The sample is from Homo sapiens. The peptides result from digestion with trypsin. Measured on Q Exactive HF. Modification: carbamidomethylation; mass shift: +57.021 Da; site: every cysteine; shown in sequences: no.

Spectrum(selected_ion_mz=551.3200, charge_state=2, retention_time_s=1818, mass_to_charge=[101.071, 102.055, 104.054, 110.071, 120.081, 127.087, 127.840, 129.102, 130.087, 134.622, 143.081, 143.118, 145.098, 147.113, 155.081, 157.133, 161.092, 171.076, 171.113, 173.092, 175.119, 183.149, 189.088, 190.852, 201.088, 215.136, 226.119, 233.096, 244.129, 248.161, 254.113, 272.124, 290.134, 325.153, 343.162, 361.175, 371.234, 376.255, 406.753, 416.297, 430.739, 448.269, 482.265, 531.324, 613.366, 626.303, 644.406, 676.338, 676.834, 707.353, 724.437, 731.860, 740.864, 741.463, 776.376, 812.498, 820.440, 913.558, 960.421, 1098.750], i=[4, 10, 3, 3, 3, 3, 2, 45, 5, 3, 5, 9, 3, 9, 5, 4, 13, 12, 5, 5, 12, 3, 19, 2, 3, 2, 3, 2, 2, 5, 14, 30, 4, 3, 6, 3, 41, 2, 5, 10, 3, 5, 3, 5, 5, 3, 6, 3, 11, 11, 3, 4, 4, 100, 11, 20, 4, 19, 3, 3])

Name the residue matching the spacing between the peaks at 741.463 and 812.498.
Here the gap is 71.035, a match for alanine (A) with its residue mass of 71.037.

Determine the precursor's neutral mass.
Mass (neutral) 1100.625 Da, computed as (m/z − 1.00728) × 2.

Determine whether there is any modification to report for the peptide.
No, none.

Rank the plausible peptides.
TSTAPLDRLK
Conf.: highly likely

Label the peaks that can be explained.
129.102 y1-H2O, 130.087 y1-NH3, 145.098 TA-CO internal, 147.113 y1, 155.081 TA-H2O internal, 161.092 a2, 171.076 b2-H2O, 173.092 TA internal, 189.088 b2, 272.124 b3-H2O, 290.134 b3, 343.162 b4-H2O, 361.175 b4, 371.234 y6++, 406.753 y7++, 416.297 y3, 448.269 y8-H2O++, 531.324 y4, 644.406 y5, 724.437 y6-NH3, 741.463 y6, 812.498 y7, 913.558 y8

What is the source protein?
Mitochondrial adenyl nucleotide antiporter SLC25A24 (SLC25A24, Q6NUK1), residues 210 to 219.

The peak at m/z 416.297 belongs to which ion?
The ion y3 gives the peak at m/z 416.297; it corresponds to the last 3 residues (RLK), charge 1+.

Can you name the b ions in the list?
b2, b3 and b4.

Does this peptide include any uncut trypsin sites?
1 in total, after R8.